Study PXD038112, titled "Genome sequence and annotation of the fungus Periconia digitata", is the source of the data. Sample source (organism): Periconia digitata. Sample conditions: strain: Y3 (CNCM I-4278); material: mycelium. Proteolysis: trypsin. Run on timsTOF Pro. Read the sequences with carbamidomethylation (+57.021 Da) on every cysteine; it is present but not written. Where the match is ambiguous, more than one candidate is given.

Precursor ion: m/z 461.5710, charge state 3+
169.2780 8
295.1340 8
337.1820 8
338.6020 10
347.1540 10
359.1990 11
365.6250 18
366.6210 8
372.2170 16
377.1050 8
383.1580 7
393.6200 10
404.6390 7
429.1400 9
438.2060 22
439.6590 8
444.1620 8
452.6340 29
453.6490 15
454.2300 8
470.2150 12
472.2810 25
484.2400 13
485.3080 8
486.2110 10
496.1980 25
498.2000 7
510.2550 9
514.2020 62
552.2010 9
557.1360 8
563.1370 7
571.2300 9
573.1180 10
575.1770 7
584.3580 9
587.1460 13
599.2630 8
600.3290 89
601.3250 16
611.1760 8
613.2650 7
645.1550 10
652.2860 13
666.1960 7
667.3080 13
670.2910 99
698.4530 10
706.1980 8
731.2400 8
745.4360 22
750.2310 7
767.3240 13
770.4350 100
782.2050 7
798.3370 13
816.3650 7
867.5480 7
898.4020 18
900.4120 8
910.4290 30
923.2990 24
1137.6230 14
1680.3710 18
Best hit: AHSSMVGIDLPQK
Est. probability: 99%
Monoisotopic mass: 1381.7024 Da
Bonds covered: 7 of 12
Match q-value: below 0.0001
Source protein: Phosphoglycerate kinase (PDIGIT_LOCUS637, A0A9W4U2F6)
Location: 172-184
Organism: Periconia digitata
Labelled peaks:
372.22,y3
383.16,b4
485.31,y4
486.21,a5
496.20,b5-H2O
514.20,b5
600.33,y5
613.27,b6
652.29,b7-H2O
670.29,b7
770.44,y7
898.40,b9